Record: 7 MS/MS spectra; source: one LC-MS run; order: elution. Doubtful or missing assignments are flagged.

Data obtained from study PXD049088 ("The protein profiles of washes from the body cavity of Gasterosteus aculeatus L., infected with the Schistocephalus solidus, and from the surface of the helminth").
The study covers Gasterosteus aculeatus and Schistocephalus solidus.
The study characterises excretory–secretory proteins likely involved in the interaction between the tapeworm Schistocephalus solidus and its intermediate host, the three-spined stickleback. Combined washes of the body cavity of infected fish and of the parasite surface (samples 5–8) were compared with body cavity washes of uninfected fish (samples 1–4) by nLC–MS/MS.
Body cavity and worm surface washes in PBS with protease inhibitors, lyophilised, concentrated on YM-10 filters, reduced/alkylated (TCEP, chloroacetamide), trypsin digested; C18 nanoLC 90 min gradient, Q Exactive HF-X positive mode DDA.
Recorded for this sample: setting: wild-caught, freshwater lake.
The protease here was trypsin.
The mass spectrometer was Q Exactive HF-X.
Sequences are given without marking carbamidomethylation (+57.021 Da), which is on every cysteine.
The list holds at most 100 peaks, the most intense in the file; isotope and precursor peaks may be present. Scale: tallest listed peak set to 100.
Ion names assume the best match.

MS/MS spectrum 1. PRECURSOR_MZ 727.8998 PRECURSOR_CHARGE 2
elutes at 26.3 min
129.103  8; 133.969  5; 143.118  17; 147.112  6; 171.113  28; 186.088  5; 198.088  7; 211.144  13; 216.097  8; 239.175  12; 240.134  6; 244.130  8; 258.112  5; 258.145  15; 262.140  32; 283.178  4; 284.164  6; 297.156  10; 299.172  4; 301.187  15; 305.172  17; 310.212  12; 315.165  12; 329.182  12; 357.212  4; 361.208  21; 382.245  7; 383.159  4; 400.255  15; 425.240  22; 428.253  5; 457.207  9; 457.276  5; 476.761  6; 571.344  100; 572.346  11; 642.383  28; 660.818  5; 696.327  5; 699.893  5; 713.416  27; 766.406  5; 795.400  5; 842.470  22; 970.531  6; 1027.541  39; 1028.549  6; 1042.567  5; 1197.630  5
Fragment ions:
* 147.112 = y1 +K
* 262.140 = y2 +D
* 361.208 = y3 +V
* 571.344 = y5 +PL
* 642.383 = y6 +A
* 713.416 = y7 +A
* 357.212 = y7++
* 842.470 = y8 +E
* 970.531 = y9 +Q
* 1027.541 = y10 +G
* 1197.630 = y12 +GL
* 171.113 = b2 +VA
* 258.145 = b3 +S
* 315.165 = b4 +G
* 428.253 = b5 +L
* 129.103 = y1-H2O
* 244.130 = y2-H2O
* 476.761 = y9-H2O++
* 240.134 = b3-H2O
* 297.156 = b4-H2O
* 795.400 = b9-H2O
* 143.118 = a2
* 400.255 = a5
* 186.088 = internal-GQ
* 198.088 = internal-ASG-H2O
* 211.144 = internal-PL
* 216.097 = internal-ASG
* 299.172 = internal-LGQ
* 310.212 = internal-PLV
* 329.182 = internal-ASGL
* 425.240 = internal-PLVD
* 572.346 = y5 13C
* 1028.549 = y10 13C
Leading candidate: VASGLGQEAAPLVDK
Assignment confidence: fairly confident, 90%
Other possibilities: none
Monoisotopic mass: 1453.7777 Da; Cleavages seen: 12 of 14; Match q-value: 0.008; Protein's organism: Gasterosteus aculeatus

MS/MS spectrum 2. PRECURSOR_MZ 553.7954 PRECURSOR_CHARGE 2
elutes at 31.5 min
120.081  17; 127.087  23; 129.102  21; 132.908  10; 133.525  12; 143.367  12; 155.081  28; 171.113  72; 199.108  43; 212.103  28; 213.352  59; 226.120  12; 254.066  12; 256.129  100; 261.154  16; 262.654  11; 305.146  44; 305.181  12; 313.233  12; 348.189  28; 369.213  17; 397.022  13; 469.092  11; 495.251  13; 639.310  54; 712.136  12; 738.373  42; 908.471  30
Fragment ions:
* 261.154 = y2 +NK
* 348.189 = y3 +S
* 495.251 = y4 +F
* 639.310 = y6 +SG
* 738.373 = y7 +V
* 908.471 = y9 +GL
* 199.108 = b2 +(+26)-TA
* 256.129 = b3 +G
* 369.213 = b4 +L
* 129.102 = y1-H2O
* 171.113 = a2
* 120.081 = immonium F
Leading candidate: (+26)-TAGLVSGFSNK
Assignment confidence: fairly confident, 85%
Other possibilities: none
Monoisotopic mass: 1105.5768 Da; Cleavages seen: 7 of 10; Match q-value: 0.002; Protein's organism: Gasterosteus aculeatus

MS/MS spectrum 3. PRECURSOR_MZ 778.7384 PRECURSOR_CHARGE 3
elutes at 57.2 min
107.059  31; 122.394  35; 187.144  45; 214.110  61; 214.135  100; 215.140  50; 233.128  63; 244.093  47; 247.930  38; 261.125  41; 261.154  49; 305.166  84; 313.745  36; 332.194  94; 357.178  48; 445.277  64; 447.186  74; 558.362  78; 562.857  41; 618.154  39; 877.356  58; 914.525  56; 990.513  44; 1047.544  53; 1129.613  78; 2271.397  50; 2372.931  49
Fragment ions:
* 261.154 = y2 +NK
* 332.194 = y3 +A
* 445.277 = y4 +L
* 558.362 = y5 +L
* 914.525 = y8 +DLQ
* 1129.613 = y10 +SQ
* 187.144 = a2
* 244.093 = internal-ADG
* 357.178 = internal-QDL
* 447.186 = internal-PYAD
Leading candidate: LTPYADGSTGQLSQDLQLLANK as its M+1 isotope
Assignment confidence: fairly confident, 90%
Other possibilities: none
Monoisotopic mass: 2332.1911 Da; Cleavages seen: 6 of 21

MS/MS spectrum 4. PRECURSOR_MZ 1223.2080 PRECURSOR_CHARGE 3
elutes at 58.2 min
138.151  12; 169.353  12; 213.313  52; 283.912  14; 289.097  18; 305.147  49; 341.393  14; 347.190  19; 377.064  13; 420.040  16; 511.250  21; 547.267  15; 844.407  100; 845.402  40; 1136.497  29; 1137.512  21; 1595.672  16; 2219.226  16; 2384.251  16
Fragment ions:
* 347.190 = y3 +AEK
* 547.267 = y5 +AE
* 844.407 = y8 +PEA
* 1136.497 = y10 +YE
* 1595.672 = y14
* 511.250 = internal-PLQGD
Leading candidate: GFCQASIYYPLQGDGEANVGCEIYEPEAAEAEK as its M+2 isotope
Assignment confidence: tentative, 60%
Other possibilities: none

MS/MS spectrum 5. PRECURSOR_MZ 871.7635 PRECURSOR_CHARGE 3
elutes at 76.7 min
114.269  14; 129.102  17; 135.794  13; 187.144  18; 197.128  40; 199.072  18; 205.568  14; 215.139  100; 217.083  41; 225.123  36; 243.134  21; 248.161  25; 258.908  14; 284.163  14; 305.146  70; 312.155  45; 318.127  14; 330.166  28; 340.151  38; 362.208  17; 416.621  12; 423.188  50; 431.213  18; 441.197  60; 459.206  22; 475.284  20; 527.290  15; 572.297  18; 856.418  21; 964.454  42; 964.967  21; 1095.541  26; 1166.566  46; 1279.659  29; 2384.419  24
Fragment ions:
* 248.161 = y2 +TK
* 362.208 = y3 +N
* 475.284 = y4 +I
* 1095.541 = y9
* 1166.566 = y10 +A
* 1279.659 = y11 +L
* 856.418 = y15++
* 964.454 = y17++ +TD
* 243.134 = b2 +EL
* 459.206 = b4 +DT
* 572.297 = b5 +L
* 129.102 = y1-H2O
* 225.123 = b2-H2O
* 340.151 = b3-H2O
* 441.197 = b4-H2O
* 215.139 = a2
* 330.166 = a3
* 431.213 = a4
* 199.072 = internal-DT-H2O
* 217.083 = internal-DT
* 318.127 = internal-TDT
Leading candidate: ELDTLITDTMAELAAYRDDINTK as its M+1 isotope
Assignment confidence: confident, 99%
Other possibilities: none
Monoisotopic mass: 2611.2687 Da; Cleavages seen: 11 of 22

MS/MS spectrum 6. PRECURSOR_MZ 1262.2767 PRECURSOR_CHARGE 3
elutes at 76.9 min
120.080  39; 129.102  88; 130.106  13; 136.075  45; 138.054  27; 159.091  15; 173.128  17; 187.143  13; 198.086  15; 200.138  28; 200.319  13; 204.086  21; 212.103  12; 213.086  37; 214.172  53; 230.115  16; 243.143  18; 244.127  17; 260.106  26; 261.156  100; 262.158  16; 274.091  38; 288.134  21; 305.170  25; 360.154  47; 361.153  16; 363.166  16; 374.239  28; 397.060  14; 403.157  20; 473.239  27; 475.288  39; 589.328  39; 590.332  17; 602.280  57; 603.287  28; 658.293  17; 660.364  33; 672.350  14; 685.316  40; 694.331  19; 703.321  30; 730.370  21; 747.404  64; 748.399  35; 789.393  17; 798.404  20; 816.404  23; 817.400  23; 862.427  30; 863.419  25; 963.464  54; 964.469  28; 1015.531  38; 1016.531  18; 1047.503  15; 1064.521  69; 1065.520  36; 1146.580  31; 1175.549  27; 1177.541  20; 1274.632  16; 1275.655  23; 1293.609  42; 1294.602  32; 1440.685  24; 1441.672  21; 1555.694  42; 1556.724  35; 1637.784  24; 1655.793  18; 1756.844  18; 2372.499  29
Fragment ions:
* 261.156 = y2 +NK
* 374.239 = y3 +I
* 475.288 = y4 +T
* 589.328 = y5 +N
* 660.364 = y6 +A
* 747.404 = y7 +S
* 862.427 = y8 +D
* 963.464 = y9 +T
* 1064.521 = y10 +T
* 1293.609 = y12 +TQ
* 1440.685 = y13 +F
* 1555.694 = y14 +D
* 200.138 = b2 +AK
* 1015.531 = b9
* 1146.580 = b10 +M
* 1274.632 = b11 +Q
* 129.102 = y1-H2O
* 243.143 = y2-H2O
* 244.127 = y2-NH3
* 730.370 = y7-NH3
* 473.239 = y9-H2O++
* 1047.503 = y10-NH3
* 1175.549 = y11-NH3
* 1637.784 = y15-NH3
* 672.350 = b12-H2O++
* 213.086 = internal-PD
* 260.106 = internal-MQ
* 360.154 = internal-PDF
* 602.280 = internal-PDFLE
* 703.321 = internal-PDFLET
* 120.080 = immonium F
* 136.075 = immonium Y
* 130.106 = y1-H2O 13C
* 262.158 = y2 13C
* 590.332 = y5 13C
* 603.287 = internal-PDFLE 13C
* 964.469 = y9 13C
* 1016.531 = b9 13C
* 1065.520 = y10 13C
* 1294.602 = y12 13C
Leading candidate: AKPDFLETLMQSYLADGFTVDFTQTTDSANTINK as its M+2 isotope
Assignment confidence: fairly confident, 90%
Other possibilities: none
Monoisotopic mass: 3781.8033 Da; Cleavages seen: 16 of 33

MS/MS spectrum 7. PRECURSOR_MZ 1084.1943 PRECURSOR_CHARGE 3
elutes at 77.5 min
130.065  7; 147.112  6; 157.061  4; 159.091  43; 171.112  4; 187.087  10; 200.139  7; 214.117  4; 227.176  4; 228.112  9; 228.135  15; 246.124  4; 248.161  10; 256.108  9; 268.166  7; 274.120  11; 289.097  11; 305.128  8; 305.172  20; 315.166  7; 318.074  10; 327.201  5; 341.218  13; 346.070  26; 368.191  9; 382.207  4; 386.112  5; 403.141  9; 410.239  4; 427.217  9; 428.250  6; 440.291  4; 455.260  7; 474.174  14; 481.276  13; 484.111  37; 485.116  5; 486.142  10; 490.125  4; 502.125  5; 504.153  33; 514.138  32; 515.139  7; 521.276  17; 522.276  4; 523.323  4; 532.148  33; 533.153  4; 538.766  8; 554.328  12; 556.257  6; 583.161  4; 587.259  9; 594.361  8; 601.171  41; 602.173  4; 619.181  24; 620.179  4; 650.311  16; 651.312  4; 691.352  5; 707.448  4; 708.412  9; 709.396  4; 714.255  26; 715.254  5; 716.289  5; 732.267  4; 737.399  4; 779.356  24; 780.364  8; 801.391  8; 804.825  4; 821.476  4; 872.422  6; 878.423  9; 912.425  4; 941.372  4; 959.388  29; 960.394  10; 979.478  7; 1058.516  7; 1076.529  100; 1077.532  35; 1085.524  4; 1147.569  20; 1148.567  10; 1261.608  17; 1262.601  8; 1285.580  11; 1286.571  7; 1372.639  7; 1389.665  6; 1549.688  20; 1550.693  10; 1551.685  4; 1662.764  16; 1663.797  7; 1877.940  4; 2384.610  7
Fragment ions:
* 147.112 = y1 +K
* 248.161 = y2 +T
* 521.276 = y4 +CL
* 650.311 = y5 +E
* 779.356 = y6 +E
* 878.423 = y7 +V
* 979.478 = y8 +T
* 1076.529 = y9 +P
* 538.766 = y9++
* 1147.569 = y10 +A
* 1261.608 = y11 +N
* 1389.665 = y12 +Q
* 1549.688 = y13 +C
* 1662.764 = y14 +I
* 1058.516 = y9-H2O
* 1372.639 = y12-NH3
* 959.388 = b8-NH3
* 1285.580 = b11-NH3
* 315.166 = internal-SIN
* 327.201 = internal-LNV
* 341.218 = internal-INI
* 403.141 = internal-CQN
* 427.217 = internal-PTVE
* 428.250 = internal-SINI
* 455.260 = internal-NILN
* 474.174 = internal-CQNA
* 556.257 = internal-PTVEE
* 716.289 = internal-PTVEEC
* 159.091 = immonium W
* 522.276 = y4 13C
* 651.312 = y5 13C
* 780.364 = y6 13C
* 960.394 = b8-NH3 13C
* 1077.532 = y9 13C
* 1148.567 = y10 13C
* 1262.601 = y11 13C
* 1550.693 = y13 13C
* 1551.685 = y13 13C2
Leading candidate: CDSWSINILNVATIICQNAPTVEECLTK as its M+1 isotope
Assignment confidence: fairly confident, 90%
Other possibilities: none
Monoisotopic mass: 3248.5516 Da; Cleavages seen: 13 of 27